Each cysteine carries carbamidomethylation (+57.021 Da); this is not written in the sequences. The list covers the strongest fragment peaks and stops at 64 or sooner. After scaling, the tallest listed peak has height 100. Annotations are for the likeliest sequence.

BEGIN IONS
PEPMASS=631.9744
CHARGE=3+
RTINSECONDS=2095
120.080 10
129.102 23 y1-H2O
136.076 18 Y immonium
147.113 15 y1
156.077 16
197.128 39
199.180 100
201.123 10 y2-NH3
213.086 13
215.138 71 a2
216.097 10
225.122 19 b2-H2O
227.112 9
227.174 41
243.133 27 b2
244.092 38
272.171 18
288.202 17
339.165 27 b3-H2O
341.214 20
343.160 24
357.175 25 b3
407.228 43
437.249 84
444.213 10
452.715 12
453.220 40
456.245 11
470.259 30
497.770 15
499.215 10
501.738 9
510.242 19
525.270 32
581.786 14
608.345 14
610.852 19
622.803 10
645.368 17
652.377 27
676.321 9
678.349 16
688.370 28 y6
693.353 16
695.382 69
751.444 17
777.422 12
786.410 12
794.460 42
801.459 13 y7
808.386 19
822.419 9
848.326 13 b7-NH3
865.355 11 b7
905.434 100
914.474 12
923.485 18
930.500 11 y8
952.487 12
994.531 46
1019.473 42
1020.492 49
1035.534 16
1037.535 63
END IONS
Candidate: LENCNYAVELGK(carb)NQAK
Estimated probability: 0.35
Next best: -

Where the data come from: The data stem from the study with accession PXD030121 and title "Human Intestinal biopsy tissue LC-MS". The material is from Homo sapiens. Recorded for this sample: material: colon biopsy tissue; clinical group: severe ulcerative colitis; treatment: none (no infliximab history). The proteins had been digested by trypsin. Precursors were fragmented using HCD; instrument: Orbitrap Exploris 480.